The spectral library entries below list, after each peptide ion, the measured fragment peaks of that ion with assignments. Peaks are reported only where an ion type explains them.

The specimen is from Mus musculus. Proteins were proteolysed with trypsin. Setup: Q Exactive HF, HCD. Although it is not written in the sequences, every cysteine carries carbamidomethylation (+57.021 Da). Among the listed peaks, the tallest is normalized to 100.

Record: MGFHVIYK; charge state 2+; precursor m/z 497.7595
136.075 (100) Imm-Y / 120.080 (93) Imm-F / 129.102 (90) y1-H2O / 147.112 (59) y1 / 130.086 (51) y1-NH3 /
342.152 (17) int. GFH / 441.220 (16) int. GFHV / 310.174 (16) y2 / 572.260 (9) b5 / 350.216 (8) int. HVI /
423.257 (8) y3 / 522.321 (8) y4 / 189.068 (6) b2 / 473.194 (6) b4 / 330.192 (5) y5^2
Certainty: 98%

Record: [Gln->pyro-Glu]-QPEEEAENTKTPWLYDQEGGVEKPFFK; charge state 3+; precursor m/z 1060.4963
538.303 (100) y4 / 129.102 (65) y1-H2O / 136.075 (59) Imm-Y / 1008.546 (57) y9 / 338.132 (47) b3 /
416.176 (47) int. AENT / 467.175 (42) b4 / 1240.523 (42) b11 / 120.081 (41) Imm-F / 1543.725 (41) y13 /
147.113 (40) y1 / 596.217 (34) b5 / 1248.612 (33) y11-NH3 / 1380.687 (32) y12 / 666.397 (21) y5 /
970.478 (20) y16^2 / 1137.584 (19) y10 / 388.135 (19) int. EEE / 209.091 (18) b2 / 667.252 (17) b6 /
795.438 (16) y6 / 392.193 (16) int. PFF / 1362.666 (15) y12-H2O / 1265.647 (15) y11 / 772.367 (13) y13^2 /
951.530 (13) y8 / 343.160 (13) int. EGGV / 294.180 (13) y2 / 130.086 (12) y1-NH3
Certainty: 99%

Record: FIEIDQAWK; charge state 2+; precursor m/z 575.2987
120.081 (100) Imm-F / 233.164 (72) a2 / 889.437 (23) y7 / 333.191 (17) y2 / 261.159 (11) b2 /
760.396 (10) y6 / 244.092 (10) int. DQ / 215.138 (9) int. IE-CO / 147.113 (9) y1 / 315.129 (9) int. DQA /
647.311 (9) y5 / 404.229 (8) y3 / 129.102 (6) y1-H2O / 532.285 (6) y4 / 159.091 (6) Imm-W /
357.175 (5) int. IDQ / 130.086 (5) y1-NH3 / 243.133 (5) int. IE / 515.261 (5) y4-NH3 / 871.424 (4) y7-H2O /
390.199 (3) b3 / 428.212 (3) int. IDQA / 486.217 (3) int. EIDQ / 201.123 (3) int. ID-CO / 316.165 (2) y2-NH3 /
514.273 (2) y4-H2O / 229.116 (1) int. ID / 258.123 (1) int. AW / 1002.516 (1) y8 / 501.207 (1) int. DQAW /
225.123 (1) int. IE-H2O / 386.179 (1) int. QAW
Certainty: 99%

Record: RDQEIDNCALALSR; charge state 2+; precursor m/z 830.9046
822.393 (100) parent-NH3^2 / 757.345 (60) b6 / 904.466 (58) y8 / 175.119 (50) y1 / 272.135 (24) b2 /
821.900 (20) parent-H2O^2 / 1286.584 (17) b11 / 1389.688 (14) y12 / 1504.717 (14) y13 / 529.235 (14) b4 /
1102.443 (13) b9 / 245.124 (12) y2-NH3 / 740.314 (12) b6-NH3 / 1132.568 (11) y10 / 1019.487 (11) y9 /
158.092 (10) y1-NH3 / 1486.680 (9) b13 / 255.108 (9) b2-NH3 / 516.211 (8) b8^2 / 157.108 (7) y1-H2O /
551.731 (7) b9^2 / 1215.529 (7) b10 / 262.151 (7) y2 / 358.208 (7) y3-NH3 / 375.232 (7) y3 /
642.320 (7) b5 / 1261.616 (7) y11 / 446.270 (6) y4 / 1399.679 (6) b12 / 1371.671 (3) y12-H2O /
790.425 (3) y7 / 1372.655 (3) y12-NH3 / 1258.580 (3) a11 / 201.122 (2) int. LS / 512.208 (2) b4-NH3 /
1031.422 (2) b8 / 887.444 (2) y8-NH3 / 625.293 (2) b5-NH3 / 559.358 (2) y5 / 608.269 (2) b10^2 /
173.128 (2) int. LS-CO / 501.249 (2) y9-H2O^2 / 343.159 (2) int. IDN
Certainty: 99%